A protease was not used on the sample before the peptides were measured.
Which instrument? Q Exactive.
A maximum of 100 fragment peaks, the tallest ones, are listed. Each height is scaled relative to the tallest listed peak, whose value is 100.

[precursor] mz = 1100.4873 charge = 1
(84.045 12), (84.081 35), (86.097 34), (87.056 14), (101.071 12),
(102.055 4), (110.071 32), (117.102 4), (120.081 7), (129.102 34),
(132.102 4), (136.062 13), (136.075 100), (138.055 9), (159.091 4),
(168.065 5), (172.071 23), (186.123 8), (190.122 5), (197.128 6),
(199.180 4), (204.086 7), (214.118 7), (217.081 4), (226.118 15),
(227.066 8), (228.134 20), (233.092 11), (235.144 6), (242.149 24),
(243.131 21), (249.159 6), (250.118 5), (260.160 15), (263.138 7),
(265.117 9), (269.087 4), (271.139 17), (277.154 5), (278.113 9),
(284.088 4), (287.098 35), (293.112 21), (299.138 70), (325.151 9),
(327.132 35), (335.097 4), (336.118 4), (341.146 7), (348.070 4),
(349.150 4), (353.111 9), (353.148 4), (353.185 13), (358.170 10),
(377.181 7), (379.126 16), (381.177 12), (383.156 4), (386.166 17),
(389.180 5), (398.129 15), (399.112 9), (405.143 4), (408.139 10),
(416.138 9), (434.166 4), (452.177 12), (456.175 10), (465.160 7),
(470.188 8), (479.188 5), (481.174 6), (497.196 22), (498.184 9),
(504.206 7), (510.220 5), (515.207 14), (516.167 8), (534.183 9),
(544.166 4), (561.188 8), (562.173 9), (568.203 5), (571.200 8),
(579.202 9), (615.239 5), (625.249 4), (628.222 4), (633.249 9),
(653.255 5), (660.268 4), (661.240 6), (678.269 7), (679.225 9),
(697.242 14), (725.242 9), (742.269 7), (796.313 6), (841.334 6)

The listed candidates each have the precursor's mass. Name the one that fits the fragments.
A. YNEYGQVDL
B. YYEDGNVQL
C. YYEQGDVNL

The peptide is YYEDGNVQL (B). Matched b and y ions: 2 for A, 8 for B and 3 for C.

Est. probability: 0.99
Assignments: E-H2O immonium at 84.045, L/I immonium at 86.097, N immonium at 87.056, Q immonium at 101.071, E immonium at 102.055, y1 at 132.102, Y immonium at 136.075, y2-H2O at 242.149, y2 at 260.160, internal GNV at 271.139, internal DGN at 287.098, a2 at 299.138, b2 at 327.132, internal DGNV at 386.166, internal YED at 408.139, internal EDGN at 416.138, b3 at 456.175, internal YEDG at 465.160, b4 at 571.200, b5 at 628.222, b6-NH3 at 725.242, b6 at 742.269, b7 at 841.334